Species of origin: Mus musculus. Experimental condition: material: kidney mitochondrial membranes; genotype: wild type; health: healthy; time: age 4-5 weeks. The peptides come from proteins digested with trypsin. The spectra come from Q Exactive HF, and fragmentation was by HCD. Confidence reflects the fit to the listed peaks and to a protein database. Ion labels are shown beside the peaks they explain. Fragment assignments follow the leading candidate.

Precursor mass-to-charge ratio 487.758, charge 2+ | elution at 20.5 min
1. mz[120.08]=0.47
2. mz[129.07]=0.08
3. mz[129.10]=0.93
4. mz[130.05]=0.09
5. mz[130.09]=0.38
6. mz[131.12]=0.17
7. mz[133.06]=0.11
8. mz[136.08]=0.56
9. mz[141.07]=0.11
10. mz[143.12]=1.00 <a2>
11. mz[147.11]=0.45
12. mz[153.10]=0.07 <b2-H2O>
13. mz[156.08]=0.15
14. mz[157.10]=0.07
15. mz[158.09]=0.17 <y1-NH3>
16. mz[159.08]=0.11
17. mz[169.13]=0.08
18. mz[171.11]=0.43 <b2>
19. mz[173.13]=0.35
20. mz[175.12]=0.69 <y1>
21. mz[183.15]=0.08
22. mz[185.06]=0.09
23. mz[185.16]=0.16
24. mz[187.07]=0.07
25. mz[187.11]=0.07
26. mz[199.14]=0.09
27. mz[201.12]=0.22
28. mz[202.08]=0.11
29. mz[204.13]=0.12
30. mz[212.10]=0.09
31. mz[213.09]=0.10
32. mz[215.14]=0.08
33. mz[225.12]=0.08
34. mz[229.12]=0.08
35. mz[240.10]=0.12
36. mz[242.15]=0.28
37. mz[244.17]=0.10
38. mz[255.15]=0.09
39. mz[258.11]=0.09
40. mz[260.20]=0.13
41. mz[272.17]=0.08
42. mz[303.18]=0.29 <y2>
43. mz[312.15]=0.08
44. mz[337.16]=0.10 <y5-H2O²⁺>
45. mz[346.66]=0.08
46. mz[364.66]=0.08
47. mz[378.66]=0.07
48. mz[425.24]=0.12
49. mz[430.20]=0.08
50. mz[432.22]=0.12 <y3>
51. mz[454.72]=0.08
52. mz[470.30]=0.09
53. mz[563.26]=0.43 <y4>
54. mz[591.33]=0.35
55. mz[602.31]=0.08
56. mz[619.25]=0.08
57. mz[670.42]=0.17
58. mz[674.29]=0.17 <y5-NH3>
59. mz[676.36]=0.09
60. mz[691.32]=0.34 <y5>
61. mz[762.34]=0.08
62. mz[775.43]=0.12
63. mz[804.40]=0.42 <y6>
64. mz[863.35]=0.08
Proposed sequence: AVLQMEQR
Confidence: 99%
PTMs: none | Calculated mass: 973.5015 Da | Matched intensity: 34% | Bond coverage: 6 of 7 | Protein: Nucleobindin-1 (Nucb1, Q02819) | Protein positions: 391-398 | Species: Mus musculus | Measured neutral mass: 973.501 Da | Peptide ends: one end was not made by the enzyme | Order not fixed by the main ion series: A1-V2